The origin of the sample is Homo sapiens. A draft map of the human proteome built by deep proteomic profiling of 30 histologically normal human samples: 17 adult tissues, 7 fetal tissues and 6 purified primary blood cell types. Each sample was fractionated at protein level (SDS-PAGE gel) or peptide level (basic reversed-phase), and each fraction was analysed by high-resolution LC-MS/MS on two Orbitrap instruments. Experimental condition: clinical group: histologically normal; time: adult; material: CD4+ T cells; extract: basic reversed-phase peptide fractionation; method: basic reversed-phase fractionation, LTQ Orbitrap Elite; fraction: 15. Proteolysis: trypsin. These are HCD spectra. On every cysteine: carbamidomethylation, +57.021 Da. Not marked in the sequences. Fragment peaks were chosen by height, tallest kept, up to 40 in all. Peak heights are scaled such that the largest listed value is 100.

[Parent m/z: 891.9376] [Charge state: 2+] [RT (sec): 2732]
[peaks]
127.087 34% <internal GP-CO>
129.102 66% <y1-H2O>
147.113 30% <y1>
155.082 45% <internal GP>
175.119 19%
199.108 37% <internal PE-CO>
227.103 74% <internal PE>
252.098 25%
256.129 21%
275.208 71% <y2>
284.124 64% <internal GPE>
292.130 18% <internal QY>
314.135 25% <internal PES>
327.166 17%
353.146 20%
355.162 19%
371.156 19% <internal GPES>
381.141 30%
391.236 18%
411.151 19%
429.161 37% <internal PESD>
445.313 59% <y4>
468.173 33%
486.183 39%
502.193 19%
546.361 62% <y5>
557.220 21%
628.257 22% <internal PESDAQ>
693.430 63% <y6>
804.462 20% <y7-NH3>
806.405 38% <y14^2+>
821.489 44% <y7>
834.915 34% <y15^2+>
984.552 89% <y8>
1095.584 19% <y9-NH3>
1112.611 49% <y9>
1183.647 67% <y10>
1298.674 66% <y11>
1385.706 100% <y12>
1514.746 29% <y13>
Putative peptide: (+43.01)-AGPESDAQYQFTGIKK (99%)
Calculated monoisotopic mass: 1781.8584 Da | Mass error: +1.2 ppm | Intensity explained: 81% | Backbone bonds with an ion: 14 of 15 | Source protein: ATP synthase F(0) complex subunit k, mitochondrial (ATP5MK, Q96IX5) | Protein positions: 2-17 | Species: Homo sapiens | Neutral mass: 1781.861 Da